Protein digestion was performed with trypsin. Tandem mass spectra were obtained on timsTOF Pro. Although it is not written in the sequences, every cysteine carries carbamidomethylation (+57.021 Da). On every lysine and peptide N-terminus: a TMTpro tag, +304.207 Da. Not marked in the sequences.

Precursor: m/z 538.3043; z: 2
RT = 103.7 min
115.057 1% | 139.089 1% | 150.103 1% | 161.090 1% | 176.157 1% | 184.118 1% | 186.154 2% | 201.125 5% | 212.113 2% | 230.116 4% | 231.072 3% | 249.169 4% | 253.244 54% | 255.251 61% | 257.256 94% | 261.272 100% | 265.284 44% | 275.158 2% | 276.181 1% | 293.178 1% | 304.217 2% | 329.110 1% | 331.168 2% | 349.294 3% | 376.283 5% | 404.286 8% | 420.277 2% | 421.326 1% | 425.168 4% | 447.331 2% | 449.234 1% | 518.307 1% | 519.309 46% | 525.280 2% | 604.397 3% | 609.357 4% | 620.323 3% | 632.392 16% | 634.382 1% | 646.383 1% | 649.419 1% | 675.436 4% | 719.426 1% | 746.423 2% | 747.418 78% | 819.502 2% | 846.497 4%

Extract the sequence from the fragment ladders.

Precursor m/z 538.3043, charge 2+, neutral mass 1074.594 Da.

b series (read from the N-terminus; start 1.007, a proton):
b1 404.286: +403.279 = V with the terminal +304.21
b2 519.309: +115.023 = D
b3 632.392: +113.083 = L/I
b4 747.418: +115.026 = D
b5 846.497: +99.079 = V
What remains between the final b ion and the whole peptide (MH+, less water)? 211.09 = possibly N + P

Combined: VDLDV[gap 211.09]. These steps give only the mass of each gap. L = Leu or Ile.

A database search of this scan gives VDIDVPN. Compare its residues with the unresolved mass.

211.09 Da is PN, whose residues add up to 211.096.
Its calculated mass is 1074.588 Da, and the precursor gives 1074.594.

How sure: fairly high
Fragment matches: b(4) = 747.418, b(2) = 519.309, b(3) = 632.392, b(1) = 404.286, a(1) = 376.283, b(5) = 846.497, y(2) = 230.116, a(3) = 604.397, a(4) = 719.426